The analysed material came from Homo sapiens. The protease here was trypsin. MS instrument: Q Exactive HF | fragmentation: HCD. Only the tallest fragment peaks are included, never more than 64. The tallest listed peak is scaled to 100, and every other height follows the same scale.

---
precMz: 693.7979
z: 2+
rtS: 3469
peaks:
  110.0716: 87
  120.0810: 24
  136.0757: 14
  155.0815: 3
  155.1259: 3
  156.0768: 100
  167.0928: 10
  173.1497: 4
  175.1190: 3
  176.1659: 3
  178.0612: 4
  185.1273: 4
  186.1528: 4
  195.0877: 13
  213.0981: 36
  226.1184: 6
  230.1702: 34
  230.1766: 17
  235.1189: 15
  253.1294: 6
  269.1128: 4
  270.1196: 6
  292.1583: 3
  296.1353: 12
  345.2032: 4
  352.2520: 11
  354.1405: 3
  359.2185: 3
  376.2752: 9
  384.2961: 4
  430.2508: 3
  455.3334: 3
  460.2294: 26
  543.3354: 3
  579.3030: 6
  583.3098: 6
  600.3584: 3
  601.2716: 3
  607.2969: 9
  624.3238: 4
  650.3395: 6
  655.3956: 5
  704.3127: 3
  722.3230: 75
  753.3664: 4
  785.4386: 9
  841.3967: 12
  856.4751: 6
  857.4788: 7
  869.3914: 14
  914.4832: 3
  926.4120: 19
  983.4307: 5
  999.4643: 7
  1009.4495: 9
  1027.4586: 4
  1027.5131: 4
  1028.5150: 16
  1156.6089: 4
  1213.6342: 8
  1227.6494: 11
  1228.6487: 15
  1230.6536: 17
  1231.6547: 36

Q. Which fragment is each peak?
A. 156.0768 = y1 +H; 213.0981 = y2 +G; 345.2032 = b1 +[TMT6plex]-D; 460.2294 = b2 +D; 607.2969 = b3 +F; 722.3230 = b4 +D; 869.3914 = b5 +F; 926.4120 = b6 +G; 1027.4586 = b7 +T; 195.0877 = y2-H2O; 296.1353 = y3-CH4SO; 601.2716 = y6-CH4SO; 704.3127 = b4-H2O; 1009.4495 = b7-H2O; 579.3030 = a3; 841.3967 = a5; 999.4643 = a7; 110.0716 = immonium H; 120.0810 = immonium F; 230.1702 = intact tag

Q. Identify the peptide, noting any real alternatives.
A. [TMT6plex]-DDFDFGTM[Oxidation]GH
Confidence: 99%
Alternatives: nothing close